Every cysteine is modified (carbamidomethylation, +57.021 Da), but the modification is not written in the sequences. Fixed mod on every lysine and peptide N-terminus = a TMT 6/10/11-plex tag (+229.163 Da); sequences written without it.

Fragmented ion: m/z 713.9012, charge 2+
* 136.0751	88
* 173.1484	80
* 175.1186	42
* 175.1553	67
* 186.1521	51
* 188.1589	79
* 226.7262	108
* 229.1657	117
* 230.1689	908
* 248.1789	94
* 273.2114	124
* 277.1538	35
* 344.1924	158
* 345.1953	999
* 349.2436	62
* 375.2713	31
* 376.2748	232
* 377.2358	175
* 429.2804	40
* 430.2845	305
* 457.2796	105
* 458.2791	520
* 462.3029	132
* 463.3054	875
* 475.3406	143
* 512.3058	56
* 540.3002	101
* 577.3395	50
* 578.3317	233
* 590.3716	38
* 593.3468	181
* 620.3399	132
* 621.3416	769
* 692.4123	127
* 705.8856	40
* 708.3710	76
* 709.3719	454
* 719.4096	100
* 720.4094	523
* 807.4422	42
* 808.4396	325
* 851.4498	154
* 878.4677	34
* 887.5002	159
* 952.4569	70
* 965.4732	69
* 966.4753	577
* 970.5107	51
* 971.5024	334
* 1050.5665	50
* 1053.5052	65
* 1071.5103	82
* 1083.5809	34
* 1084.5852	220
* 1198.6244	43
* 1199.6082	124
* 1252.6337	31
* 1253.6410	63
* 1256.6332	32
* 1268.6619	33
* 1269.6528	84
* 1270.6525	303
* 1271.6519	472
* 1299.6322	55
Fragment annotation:
376.27 → y1 +K
475.34 → y2 +V
590.37 → y3 +D
719.41 → y4 +E
887.50 → y6 +PA
1050.57 → y7 +Y
377.24 → b1 +F
540.30 → b2 +Y
952.46 → b6
349.24 → a1
512.31 → a2
136.08 → imm Y
230.17 → intact tag
Best match: FYPAEDVK (prob. 90%)
Mods: only the fixed ones
Theoretical neutral mass: 1425.7910 Da
Mass error: -2.2 ppm
Precursor neutral mass: 1425.788 Da
Order not fixed by the main ion series: P3-A4
Likely also present: DIYVMDSK (2+), giving b2 458.28, y2 463.31, y3 578.33, b3 621.34, y4 709.37, b4 720.41, y5 808.44, b5 851.45, b6 966.48, y6 971.50, b7 1053.51, y7 1084.59

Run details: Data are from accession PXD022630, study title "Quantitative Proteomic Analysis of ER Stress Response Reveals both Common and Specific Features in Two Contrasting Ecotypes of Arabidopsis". This sample is of Arabidopsis thaliana origin. Experimental condition: material: whole seedlings. Proteolysis was carried out with trypsin. Note that the data were acquired on Q Exactive with HCD fragmentation.